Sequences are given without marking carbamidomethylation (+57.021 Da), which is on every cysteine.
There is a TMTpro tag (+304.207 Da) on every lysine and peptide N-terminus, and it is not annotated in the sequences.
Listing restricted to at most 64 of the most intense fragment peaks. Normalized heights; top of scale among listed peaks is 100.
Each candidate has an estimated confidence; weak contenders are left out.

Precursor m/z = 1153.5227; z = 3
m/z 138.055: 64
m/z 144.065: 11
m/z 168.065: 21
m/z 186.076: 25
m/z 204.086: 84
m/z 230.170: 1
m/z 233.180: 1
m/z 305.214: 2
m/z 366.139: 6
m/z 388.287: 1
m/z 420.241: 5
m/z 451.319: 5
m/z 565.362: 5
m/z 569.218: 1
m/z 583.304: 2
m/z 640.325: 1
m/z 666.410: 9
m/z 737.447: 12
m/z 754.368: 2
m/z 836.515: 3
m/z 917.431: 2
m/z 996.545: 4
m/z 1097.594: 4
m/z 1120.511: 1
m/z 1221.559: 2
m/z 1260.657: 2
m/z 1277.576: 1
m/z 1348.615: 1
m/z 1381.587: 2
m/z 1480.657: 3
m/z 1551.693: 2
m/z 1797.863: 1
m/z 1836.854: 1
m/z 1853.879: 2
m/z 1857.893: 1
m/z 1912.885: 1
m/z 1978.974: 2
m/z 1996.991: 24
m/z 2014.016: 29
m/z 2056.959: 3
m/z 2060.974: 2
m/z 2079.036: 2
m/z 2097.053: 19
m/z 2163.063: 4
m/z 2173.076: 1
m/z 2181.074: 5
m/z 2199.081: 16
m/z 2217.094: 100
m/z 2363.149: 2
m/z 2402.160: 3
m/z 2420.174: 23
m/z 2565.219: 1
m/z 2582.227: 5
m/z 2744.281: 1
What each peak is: 138.055 = oxonium HexNAc fragment, 144.065 = oxonium HexNAc fragment, 168.065 = oxonium HexNAc-2H2O, 186.076 = oxonium HexNAc-H2O, 204.086 = oxonium HexNAc, 305.214 = whole tag, 366.139 = oxonium HexHexNAc, 420.241 = b1, 451.319 = y1, 565.362 = y2, 583.304 = b2, 640.325 = b3, 666.410 = y3, 737.447 = y4, 754.368 = b4, 836.515 = y5, 917.431 = b5, 996.545 = y6, 1097.594 = y7, 1260.657 = y8, 1277.576 = b8, 1348.615 = b9, 2014.016 = Y0, 2217.094 = Y1, 2363.149 = Y1+Fuc, 2420.174 = Y2, 2582.227 = Y3, 2744.281 = Y4
Sequence: DYGN(HexNAc4Hex3Fuc1)YTCVATNK, fairly high
Modifications: an N-glycan of composition HexNAc4Hex3Fuc1 on N4
Formula: C131[13C]14H230N22[15N]4O67S
Monoisotopic mass: 3457.5461 Da
Precursor mass error: +0.0 ppm
Species: Rattus norvegicus
Residues whose order the peaks leave open: none

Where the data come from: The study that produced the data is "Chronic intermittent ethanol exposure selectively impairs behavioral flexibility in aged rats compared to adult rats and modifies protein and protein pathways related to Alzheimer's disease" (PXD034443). Sample source (organism): Rattus norvegicus. Digestion was done with trypsin. Analysis was carried out on Q Exactive HF.